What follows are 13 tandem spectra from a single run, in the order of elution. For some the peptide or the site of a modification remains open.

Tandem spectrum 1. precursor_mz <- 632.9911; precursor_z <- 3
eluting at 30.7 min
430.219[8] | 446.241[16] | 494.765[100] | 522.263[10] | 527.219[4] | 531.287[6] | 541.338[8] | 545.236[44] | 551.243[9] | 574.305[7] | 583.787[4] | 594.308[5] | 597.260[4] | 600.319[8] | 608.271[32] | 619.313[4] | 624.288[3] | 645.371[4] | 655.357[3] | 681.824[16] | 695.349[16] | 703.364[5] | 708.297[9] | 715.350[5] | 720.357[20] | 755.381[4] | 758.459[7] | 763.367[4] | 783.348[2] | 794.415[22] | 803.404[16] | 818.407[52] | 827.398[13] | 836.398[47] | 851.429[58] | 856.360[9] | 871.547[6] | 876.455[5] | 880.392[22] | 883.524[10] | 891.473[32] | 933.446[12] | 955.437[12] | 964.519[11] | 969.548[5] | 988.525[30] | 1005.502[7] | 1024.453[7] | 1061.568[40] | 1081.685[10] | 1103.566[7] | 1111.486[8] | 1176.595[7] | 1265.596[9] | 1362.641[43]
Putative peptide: KYPGGAFDPLGYSK[+57.0215]DPK
Certainty: 0.65
Alternatives: nothing close
Fragment annotation:
851.43: y7
818.41: b15-H2O++
836.40: b8
545.24: int PGGAFD
1061.57: y9
794.42: y6
803.40: y15++
446.24: b4
827.40: b15++
933.45: b9
964.52: y8
1176.60: y10
574.31: b6
1103.57: b11
531.29: y9++
703.36: b7-H2O

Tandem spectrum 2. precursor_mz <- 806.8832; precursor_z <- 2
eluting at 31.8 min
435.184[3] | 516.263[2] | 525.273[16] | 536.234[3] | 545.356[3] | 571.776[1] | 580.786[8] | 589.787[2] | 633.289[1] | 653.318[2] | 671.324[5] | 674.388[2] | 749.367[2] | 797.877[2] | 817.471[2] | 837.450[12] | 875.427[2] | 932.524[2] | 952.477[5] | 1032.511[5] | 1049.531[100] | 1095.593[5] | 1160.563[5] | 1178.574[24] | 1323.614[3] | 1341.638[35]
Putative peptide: no peptide assigned

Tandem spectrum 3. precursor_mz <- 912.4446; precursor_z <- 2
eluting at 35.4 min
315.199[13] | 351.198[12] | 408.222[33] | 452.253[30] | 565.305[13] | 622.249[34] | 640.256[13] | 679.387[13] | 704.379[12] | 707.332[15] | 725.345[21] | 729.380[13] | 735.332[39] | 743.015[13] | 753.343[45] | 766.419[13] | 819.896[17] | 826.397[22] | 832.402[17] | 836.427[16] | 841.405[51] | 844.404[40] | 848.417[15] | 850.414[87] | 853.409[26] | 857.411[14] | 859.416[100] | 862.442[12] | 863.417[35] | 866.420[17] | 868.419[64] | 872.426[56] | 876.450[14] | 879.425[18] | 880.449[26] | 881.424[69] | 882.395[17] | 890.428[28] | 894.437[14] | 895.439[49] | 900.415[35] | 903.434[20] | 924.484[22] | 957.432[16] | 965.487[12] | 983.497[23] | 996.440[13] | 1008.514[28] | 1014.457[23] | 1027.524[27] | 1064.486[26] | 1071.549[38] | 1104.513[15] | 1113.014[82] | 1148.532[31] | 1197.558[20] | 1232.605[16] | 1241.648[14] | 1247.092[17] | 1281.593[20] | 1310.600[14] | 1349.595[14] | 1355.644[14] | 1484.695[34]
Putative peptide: SKVEDGIFGTSGGIGFTK and an aluminium ion in place of three protons (+23.958 Da), position not fixed by the fragments
Certainty: 0.90
Alternatives: nothing close
Fragment annotation:
850.41: y9-NH3
753.34: b7
735.33: b7-H2O
1071.55: y11
900.42: b8
622.25: b6-H2O
452.25: y4
924.48: y10
725.35: a7
903.43: precursor-H2O++
882.40: b8-H2O
957.43: b9
1241.65: y13
766.42: y8
679.39: y7
640.26: b6
315.20: b3

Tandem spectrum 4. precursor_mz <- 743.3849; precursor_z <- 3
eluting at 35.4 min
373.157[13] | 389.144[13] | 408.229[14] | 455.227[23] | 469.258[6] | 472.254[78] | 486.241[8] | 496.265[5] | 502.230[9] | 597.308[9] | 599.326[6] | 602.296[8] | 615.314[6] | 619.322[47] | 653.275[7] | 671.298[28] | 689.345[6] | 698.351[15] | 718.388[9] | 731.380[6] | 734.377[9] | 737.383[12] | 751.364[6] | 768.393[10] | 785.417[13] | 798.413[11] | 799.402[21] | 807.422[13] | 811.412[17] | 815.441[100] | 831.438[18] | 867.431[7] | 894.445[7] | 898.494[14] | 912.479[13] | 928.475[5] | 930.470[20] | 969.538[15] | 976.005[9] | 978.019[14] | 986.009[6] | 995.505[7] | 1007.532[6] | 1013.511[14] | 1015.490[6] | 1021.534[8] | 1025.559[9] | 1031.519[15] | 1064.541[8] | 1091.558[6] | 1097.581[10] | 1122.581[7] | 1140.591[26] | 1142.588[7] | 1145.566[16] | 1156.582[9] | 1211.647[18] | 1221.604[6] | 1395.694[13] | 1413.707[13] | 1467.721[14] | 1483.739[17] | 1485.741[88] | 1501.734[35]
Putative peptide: W[+15.9949]ADIIKPGSVNTDPVFPNNK
Certainty: 0.35
Alternatives: nothing close
Fragment annotation:
815.44: y7
1485.74: y14
472.25: y4
619.32: y5
455.23: y4-NH3
930.47: y8
1145.57: y10
1031.52: y9
698.35: b13-H2O++
1013.51: y9-H2O
1467.72: y14-H2O
978.02: y18++
408.23: y7++
807.42: y15++
1395.69: b13-H2O
389.14: b3
1413.71: b13
737.38: precursor-H2O+++
798.41: y7-NH3
597.31: b5-H2O
718.39: y6
734.38: y14-H2O++
502.23: b4
602.30: y5-NH3
599.33: b11++
615.31: b5

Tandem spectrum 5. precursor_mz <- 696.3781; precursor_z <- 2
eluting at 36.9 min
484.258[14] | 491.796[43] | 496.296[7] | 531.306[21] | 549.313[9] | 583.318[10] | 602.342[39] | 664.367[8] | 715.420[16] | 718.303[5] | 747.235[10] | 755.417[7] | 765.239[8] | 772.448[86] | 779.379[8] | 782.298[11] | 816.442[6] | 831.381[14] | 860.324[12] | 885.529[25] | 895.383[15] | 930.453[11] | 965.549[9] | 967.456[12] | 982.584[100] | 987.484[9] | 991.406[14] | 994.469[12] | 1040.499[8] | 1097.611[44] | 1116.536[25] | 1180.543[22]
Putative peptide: FFDPLGLAGK[+57.0215]NR
Certainty: 0.70
Alternatives: nothing close
Fragment annotation:
982.58: y9
772.45: y7
1097.61: y10
491.80: y9++
602.34: y5
885.53: y8
531.31: y4
715.42: y6
549.31: y10++
965.55: y9-NH3
755.42: y7-NH3

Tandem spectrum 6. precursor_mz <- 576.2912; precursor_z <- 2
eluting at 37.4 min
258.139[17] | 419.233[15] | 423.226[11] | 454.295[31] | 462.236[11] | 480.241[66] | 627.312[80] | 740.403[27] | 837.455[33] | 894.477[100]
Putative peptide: EQGPLFGFT[+27.9949]K
Certainty: 0.85
Alternatives: nothing close
Calculated mass: 1150.5659 Da
Fragment annotation:
894.48: y8
627.31: y5
837.46: y7
740.40: y6
419.23: y7++
462.24: y4-H2O
423.23: y3

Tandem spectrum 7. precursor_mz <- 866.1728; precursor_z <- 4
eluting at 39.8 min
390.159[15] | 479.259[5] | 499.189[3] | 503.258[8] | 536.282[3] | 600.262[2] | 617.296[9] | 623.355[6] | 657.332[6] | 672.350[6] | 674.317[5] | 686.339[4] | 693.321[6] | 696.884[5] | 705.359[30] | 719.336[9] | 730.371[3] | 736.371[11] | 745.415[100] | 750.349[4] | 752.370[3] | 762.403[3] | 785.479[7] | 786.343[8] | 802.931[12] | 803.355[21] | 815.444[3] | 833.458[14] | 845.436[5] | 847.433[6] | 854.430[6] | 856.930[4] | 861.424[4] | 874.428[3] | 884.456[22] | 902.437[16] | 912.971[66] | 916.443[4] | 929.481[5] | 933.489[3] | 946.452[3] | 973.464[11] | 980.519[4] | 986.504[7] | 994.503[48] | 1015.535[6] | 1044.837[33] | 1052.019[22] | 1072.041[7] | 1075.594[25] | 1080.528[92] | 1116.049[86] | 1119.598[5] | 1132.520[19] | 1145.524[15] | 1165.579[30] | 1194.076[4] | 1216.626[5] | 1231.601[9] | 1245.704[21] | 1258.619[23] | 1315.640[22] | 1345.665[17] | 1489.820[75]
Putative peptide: SEIPEYLNGEVAGDYGYDPFGLGK[+57.0215]KPENFAK
Certainty: 0.70
Alternatives: nothing close
Fragment annotation:
745.42: y13++
1080.53: y19++
1116.05: y20++
1489.82: y13
912.97: y16++
994.50: y17++
1044.84: y28+++
705.36: y6
1165.58: y21++
1075.59: y9
1258.62: y23++
884.46: y15++
1315.64: y24++
1052.02: y18++
1245.70: y11
1132.52: b10
833.46: y7
802.93: y14++
1231.60: b11
719.34: b6
617.30: int PEYLN
623.36: y11++
696.88: y12++
674.32: int PEYLNG
479.26: y4
815.44: y7-H2O
946.45: b8

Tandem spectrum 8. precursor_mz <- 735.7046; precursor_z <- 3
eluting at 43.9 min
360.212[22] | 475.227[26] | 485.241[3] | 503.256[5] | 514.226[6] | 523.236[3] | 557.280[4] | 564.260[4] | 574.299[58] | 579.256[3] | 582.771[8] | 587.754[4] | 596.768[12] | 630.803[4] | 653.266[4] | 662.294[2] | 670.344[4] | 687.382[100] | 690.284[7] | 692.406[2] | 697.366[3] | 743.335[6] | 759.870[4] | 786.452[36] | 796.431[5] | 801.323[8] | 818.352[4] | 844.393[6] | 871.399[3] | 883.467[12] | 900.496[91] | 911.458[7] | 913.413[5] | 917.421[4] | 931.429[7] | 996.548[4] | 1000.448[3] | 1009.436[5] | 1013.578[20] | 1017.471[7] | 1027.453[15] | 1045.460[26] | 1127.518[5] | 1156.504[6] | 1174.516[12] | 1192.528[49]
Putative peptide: SSSLQSH[+15.9949]TSNFLNVLVDANR
Certainty: 0.70
Alternatives: nothing close
Fragment annotation:
687.38: y6
900.50: y8
574.30: y5
1192.53: b11
786.45: y7
475.23: y4
1045.46: b10
1013.58: y9
1027.45: b10-H2O
1174.52: b11-H2O
596.77: b11++
883.47: y8-NH3
1017.47: a10
931.43: b9
514.23: b10-H2O++
743.34: b7
844.39: b8
503.26: b5
913.41: b9-H2O
759.87: b14++
996.55: y9-NH3
587.75: b11-H2O++
557.28: y5-NH3
485.24: b5-H2O
523.24: b10++

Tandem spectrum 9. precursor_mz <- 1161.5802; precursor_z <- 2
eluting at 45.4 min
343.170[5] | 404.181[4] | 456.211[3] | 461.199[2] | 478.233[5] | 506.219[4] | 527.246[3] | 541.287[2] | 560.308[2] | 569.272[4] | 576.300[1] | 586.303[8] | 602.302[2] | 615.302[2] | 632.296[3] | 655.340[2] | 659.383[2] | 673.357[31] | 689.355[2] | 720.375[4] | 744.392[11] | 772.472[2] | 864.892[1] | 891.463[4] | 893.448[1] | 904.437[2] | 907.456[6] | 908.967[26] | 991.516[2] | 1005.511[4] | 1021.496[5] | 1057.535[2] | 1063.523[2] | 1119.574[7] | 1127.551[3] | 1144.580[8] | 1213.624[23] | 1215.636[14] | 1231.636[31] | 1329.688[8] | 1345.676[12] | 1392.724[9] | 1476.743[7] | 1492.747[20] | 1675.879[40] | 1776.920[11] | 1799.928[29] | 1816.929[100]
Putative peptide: GEVGYPGGIFNP[+15.9949]LNFAPTQEAK
Certainty: 0.25
Alternatives: GEVGYP[+15.9949]GGIFNPLNFAPTQEAK (0.10)
Localization is not certain.
Fragment annotation, assuming the first:
1816.93: y17
1231.64: y11
673.36: y6
908.97: y17++
1213.62: y11-H2O
1492.75: y13
1345.68: y12
744.39: y7
586.30: int PGGIFN
891.46: y8
1005.51: y9
527.25: int PTQEA
456.21: int PTQE
655.34: y6-H2O
576.30: y5

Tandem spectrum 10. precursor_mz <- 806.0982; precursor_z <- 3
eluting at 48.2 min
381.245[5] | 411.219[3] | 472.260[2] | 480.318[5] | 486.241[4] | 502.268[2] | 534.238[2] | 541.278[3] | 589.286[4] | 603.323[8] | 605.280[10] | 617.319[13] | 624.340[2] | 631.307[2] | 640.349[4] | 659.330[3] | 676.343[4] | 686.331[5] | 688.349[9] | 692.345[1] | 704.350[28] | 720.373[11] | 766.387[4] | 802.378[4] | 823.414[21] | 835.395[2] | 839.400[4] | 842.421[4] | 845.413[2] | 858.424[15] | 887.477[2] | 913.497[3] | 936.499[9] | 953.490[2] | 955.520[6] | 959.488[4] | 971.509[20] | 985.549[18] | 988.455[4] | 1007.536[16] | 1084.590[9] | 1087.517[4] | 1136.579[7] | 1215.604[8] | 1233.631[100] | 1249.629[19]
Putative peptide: W[+31.9898]AMLAVPGILVPEALGYGNWVK
Certainty: 0.50
Alternatives: WAM[+31.9898]LAVPGILVPEALGYGNWVK (0.35)
Localization is not certain.
Taxon: Arabidopsis thaliana
Fragment annotation, assuming the first:
1233.63: y11
704.35: b6
823.41: y7
971.51: b9
1007.54: y9
858.42: b8
617.32: y11++
605.28: b5
936.50: y8
1084.59: b10
603.32: y5
1136.58: y10
686.33: b6-H2O
480.32: int PGILV
766.39: y6
953.49: b9-H2O
534.24: b4
631.31: int PEALGY

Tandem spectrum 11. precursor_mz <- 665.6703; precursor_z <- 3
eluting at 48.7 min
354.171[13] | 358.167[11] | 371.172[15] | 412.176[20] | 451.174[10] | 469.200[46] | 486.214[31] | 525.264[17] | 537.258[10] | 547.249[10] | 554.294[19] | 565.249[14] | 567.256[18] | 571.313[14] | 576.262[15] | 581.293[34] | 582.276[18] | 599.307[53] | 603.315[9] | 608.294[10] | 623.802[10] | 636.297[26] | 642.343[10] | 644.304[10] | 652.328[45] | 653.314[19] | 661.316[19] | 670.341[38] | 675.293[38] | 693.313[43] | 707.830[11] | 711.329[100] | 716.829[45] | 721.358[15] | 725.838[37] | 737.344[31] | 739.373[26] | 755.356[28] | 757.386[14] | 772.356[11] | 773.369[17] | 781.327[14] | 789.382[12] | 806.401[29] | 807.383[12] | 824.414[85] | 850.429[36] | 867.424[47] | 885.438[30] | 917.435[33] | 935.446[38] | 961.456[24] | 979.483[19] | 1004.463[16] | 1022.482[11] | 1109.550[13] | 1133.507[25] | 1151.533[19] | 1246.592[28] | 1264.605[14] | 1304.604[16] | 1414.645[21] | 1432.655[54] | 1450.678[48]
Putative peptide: QLEDIASQLELGEIQLAT with an aluminium ion in place of three protons (+23.958 Da); the site is not settled
Certainty: 0.40
Alternatives: nothing close
Fragment annotation:
1432.66: b13-H2O
599.31: b5
1450.68: b13
867.42: b8-H2O
469.20: b4-NH3
652.33: b6-H2O
670.34: b6
581.29: b5-H2O
486.21: b4
885.44: b8
1246.59: b11-H2O
739.37: b7-H2O
1133.51: b10-H2O
653.31: b6-NH3
1151.53: b10
979.48: y9-H2O
582.28: b5-NH3
1304.60: b12-NH3
1264.61: b11
571.31: a5
757.39: b7
354.17: b3-NH3

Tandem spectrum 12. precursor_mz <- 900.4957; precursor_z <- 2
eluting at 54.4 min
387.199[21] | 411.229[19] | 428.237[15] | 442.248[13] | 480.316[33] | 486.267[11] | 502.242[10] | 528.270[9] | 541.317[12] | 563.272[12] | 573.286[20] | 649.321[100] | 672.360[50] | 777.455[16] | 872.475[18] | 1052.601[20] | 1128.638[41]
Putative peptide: WAMLAVPGILVPEALGY
Certainty: 0.90
Alternatives: nothing close
Calculated mass: 1798.9692 Da; Taxon: Arabidopsis thaliana; Peptide ends: one end was not made by the enzyme
Fragment annotation:
649.32: y6
672.36: b6
1128.64: y11
480.32: int PGILV
1052.60: b10
573.29: b5
502.24: b4

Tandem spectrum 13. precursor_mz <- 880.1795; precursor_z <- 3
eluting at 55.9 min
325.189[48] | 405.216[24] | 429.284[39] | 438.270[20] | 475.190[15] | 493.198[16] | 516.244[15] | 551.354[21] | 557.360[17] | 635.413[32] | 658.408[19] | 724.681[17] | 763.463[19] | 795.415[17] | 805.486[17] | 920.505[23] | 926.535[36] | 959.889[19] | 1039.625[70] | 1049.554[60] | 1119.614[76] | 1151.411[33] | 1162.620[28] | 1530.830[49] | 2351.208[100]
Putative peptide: YIQPTPILLPINILEDFTKPLSL
Certainty: 0.90
Alternatives: nothing close
Calculated mass: 2637.5033 Da; Taxon: Arabidopsis thaliana; Peptide ends: one end was not made by the enzyme
Fragment annotation:
1039.63: b9
1049.55: y9
325.19: int PIN
926.54: b8
635.41: int PTPILL
1162.62: y10
405.22: b3
920.51: y8
551.35: int PINIL
438.27: int LPIN
658.41: y6
805.49: y7
557.36: y5

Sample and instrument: The biological source of the sample is Arabidopsis thaliana. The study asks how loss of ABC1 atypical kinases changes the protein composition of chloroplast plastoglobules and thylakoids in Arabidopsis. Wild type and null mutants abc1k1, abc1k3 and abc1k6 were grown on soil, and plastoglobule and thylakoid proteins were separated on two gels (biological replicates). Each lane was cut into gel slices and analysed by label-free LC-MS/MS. The digest was prepared with trypsin. Mass spectrometer used: Q Exactive.